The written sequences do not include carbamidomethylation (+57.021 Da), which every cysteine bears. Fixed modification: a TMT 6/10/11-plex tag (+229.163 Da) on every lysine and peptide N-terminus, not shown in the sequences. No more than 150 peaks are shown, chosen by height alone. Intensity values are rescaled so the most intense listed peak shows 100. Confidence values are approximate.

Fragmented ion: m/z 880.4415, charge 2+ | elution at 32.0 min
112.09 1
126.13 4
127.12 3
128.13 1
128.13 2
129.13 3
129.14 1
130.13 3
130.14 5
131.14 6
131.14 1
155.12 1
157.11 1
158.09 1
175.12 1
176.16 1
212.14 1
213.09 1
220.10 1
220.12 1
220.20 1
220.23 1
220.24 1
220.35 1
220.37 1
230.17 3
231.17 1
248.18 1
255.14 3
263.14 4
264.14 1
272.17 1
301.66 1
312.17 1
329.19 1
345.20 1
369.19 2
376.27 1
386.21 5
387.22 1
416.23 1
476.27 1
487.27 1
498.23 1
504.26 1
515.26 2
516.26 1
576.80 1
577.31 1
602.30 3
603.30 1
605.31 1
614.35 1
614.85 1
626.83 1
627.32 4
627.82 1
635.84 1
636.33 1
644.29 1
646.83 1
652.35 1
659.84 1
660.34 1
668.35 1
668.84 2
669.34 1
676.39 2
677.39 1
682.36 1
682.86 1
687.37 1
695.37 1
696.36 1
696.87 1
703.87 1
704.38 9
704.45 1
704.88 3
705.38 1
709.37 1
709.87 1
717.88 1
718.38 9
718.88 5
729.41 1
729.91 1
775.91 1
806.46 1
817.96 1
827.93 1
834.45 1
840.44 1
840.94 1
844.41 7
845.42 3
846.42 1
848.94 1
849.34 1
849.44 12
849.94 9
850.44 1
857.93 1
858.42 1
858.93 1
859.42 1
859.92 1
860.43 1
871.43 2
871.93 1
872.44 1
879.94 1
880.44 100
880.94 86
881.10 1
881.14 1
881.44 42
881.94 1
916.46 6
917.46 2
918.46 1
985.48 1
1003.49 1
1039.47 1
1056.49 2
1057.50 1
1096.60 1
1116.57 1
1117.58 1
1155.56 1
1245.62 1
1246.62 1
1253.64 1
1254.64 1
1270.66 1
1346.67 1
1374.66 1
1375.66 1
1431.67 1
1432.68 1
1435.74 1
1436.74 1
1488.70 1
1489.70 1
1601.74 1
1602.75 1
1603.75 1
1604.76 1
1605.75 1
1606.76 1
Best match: Q[Ammonia-loss]YTVPDSIEEGGPR
Certainty: fair, 75%
Fragment assignments: 112.09 = imm. R-NH3; 126.13 = tag reporter; 127.12 = tag reporter; 128.13 = tag reporter; 128.13 = tag reporter; 129.13 = tag reporter; 129.14 = tag reporter; 130.13 = tag reporter; 130.14 = tag reporter; 131.14 = tag reporter; 131.14 = tag reporter; 157.11 = y1-H2O; 158.09 = y1-NH3; 175.12 = y1; 213.09 = int. PD; 230.17 = tag ion; 231.17 = tag ion iso1; 255.14 = y2-NH3; 272.17 = y2; 312.17 = y3-NH3; 329.19 = y3; 369.19 = y4-NH3; 386.21 = y4; 387.22 = y4 iso1; 476.27 = a2; 498.23 = y5-NH3; 504.26 = b2; 515.26 = y5; 516.26 = y5 iso1; 577.31 = a3; 605.31 = b3; 644.29 = y6; 676.39 = a4; 677.39 = a4 iso1; 704.38 = b4; 705.38 = b4 iso1; 844.41 = y8; 845.42 = y8 iso1; 846.42 = y8 iso2; 871.43 = precursor-H2O^2; 871.93 = precursor-H2O^2 iso1; 872.44 = precursor-H2O^2 iso2; 880.44 = precursor^2; 880.94 = precursor^2 iso1; 881.44 = precursor^2 iso2; 881.94 = precursor^2 iso3; 916.46 = b6; 917.46 = b6 iso1; 918.46 = b6 iso2; 985.48 = b7-H2O; 1003.49 = b7; 1039.47 = y10-NH3; 1056.49 = y10; 1057.50 = y10 iso1; 1116.57 = b8; 1117.58 = b8 iso1; 1155.56 = y11; 1245.62 = b9; 1246.62 = b9 iso1; 1346.67 = a10; 1374.66 = b10; 1375.66 = b10 iso1; 1431.67 = b11; 1432.68 = b11 iso1; 1488.70 = b12; 1489.70 = b12 iso1

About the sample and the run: Taxon: Oceanidesulfovibrio marinus. Protein cleavage by trypsin. Acquisition details: instrument Q Exactive Plus, fragmentation HCD.